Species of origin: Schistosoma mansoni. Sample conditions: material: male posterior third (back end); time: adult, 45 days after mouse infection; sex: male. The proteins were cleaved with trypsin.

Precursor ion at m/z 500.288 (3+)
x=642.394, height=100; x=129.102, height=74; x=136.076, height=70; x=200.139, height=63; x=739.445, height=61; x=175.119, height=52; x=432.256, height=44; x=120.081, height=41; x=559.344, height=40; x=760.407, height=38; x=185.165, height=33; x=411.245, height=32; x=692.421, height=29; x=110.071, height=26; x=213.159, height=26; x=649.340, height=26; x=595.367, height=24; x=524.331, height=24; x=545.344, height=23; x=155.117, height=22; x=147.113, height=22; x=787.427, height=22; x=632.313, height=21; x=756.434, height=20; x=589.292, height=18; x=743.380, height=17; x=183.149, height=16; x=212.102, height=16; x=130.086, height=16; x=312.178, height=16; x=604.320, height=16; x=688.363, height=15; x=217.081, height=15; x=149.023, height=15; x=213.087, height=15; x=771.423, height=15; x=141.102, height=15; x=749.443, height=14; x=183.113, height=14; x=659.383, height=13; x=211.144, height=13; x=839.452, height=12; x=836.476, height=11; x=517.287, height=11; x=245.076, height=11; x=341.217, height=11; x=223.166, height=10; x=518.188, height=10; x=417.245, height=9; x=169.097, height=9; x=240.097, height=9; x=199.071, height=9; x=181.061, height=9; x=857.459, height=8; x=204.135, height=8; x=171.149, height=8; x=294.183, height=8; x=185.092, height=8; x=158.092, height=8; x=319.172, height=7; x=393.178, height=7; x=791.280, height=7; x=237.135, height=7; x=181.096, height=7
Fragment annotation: {"y1": 175.119, "y3": 319.172, "y4": 432.256, "y5": 545.344, "y6": 642.394, "y7": 739.445, "b6": 632.313, "b7": 760.407, "b8": 857.459, "y1-17": 158.092, "b2-17": 237.135, "b7-17": 743.380, "b8-18": 839.452, "a6": 604.320, "imm(F)": 120.081}
Proposed peptides:
1. RPSGFSKPPIIGSR, probability 0.99
Modifications: none; Elemental formula: C67H111N21O18; Theoretical neutral mass: 1497.8416 Da; Protein match: Smp_200240 (G4V5S1); Protein's organism: Schistosoma mansoni; Precursor neutral mass: 1497.842 Da; Order not fixed by the main ion series: R1-S6, G12-S13